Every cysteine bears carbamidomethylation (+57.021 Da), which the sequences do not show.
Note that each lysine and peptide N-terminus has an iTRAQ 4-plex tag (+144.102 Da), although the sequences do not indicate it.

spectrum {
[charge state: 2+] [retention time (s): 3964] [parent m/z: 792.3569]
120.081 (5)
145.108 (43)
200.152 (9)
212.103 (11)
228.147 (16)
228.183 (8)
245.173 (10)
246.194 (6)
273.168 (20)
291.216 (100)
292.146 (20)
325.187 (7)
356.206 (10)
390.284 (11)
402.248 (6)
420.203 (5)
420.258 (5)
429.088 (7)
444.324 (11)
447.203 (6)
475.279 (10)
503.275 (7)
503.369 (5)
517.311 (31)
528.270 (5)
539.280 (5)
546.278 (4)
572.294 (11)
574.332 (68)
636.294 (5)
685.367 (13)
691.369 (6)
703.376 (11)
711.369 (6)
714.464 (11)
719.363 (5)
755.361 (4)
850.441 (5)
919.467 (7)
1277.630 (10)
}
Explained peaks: 291.216 [y1], 420.258 [y2], 517.311 [y3], 574.332 [y4], 703.376 [y5], 850.441 [y6], 292.146 [b1], 420.203 [b2], 402.248 [y2-H2O], 685.367 [y5-H2O], 919.467 [y7-H3PO4], 356.206 [b2-CH4SO], 503.275 [b3-CH4SO], 636.294 [b4-H3PO4], 539.280 [a3], 120.081 [Imm-F], 145.108 [tag ion]
Hits: {"M[Oxidation]QFS[Phospho]FEGPEK": "99%"}
Modifications: oxidation on M1 and phosphorylation on S4; Chemical formula: C62[13C]6H103N14[15N]2O23PS; Calculated mass: 1582.6982 Da; Error: +0.6 ppm; Cleavages seen: 8 of 9; Species: Homo sapiens; Order not shown by the fragments: F3-S4

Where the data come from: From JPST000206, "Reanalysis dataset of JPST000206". The sample is from Homo sapiens. Conditions of this sample: strain: HCT116; material: cells; extract: IMAC phosphopeptide enrichment; itraq mix: metastatic clone (116, 117) and non-metastatic parent clone (114, 115). The protease used was trypsin. Note that the instrument was LTQ Orbitrap Velos.